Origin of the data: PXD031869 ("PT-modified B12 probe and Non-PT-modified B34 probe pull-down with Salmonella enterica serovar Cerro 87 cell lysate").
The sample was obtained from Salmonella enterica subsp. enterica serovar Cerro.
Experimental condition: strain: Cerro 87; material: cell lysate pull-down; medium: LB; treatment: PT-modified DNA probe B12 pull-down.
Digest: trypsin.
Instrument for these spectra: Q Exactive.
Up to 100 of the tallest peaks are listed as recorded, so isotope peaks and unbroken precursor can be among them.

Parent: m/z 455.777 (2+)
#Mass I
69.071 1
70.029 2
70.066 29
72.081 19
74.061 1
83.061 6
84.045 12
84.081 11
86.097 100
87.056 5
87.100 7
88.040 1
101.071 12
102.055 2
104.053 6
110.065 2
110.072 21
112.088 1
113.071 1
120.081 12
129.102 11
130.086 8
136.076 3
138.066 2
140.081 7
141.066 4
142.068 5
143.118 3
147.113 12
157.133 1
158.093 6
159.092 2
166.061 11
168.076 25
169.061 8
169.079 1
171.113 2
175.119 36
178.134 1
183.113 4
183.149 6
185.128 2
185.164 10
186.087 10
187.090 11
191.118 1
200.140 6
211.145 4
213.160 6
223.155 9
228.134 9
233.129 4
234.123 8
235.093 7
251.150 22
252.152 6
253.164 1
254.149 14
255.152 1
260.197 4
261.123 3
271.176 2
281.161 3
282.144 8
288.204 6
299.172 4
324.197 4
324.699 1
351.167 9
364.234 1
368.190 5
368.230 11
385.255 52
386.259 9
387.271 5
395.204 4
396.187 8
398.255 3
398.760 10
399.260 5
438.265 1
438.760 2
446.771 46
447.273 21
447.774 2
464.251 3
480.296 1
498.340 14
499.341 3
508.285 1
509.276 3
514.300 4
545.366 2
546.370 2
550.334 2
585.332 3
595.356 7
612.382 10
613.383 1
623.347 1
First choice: QGINLPLR
ID confidence: very high, 99%
Modified residues: none; Share of listed intensity explained: 60%; Bond coverage: 6 of 7; Precursor neutral mass: 909.539 Da
Peak assignments: 175.119 y1; 288.204 y2; 385.255 y3; 498.340 y4; 612.382 y5; 186.087 b2; 299.172 b3; 623.347 b6; 368.230 y3-NH3; 595.356 y5-NH3; 168.076 b2-H2O; 169.061 b2-NH3; 281.161 b3-H2O; 282.144 b3-NH3; 395.204 b4-H2O; 396.187 b4-NH3; 508.285 b5-H2O; 509.276 b5-NH3; 101.071 a1; 158.093 a2; 271.176 a3; 446.771 prec-H2O++; 143.118 internal GI-CO; 171.113 internal GI; 183.149 internal LP-CO; 200.140 internal IN-CO; 211.145 internal LP; 228.134 internal IN; 70.066 imm P; 84.045 imm Q-NH3; 86.097 imm L/I; 87.056 imm N; 112.088 imm R-NH3; 87.100 imm L/I M+1; 169.079 b2-H2O M+1; 386.259 y3 M+1; 447.273 prec-H2O++ M+1; 447.774 prec-H2O++ M+2; 499.341 y4 M+1; 613.383 y5 M+1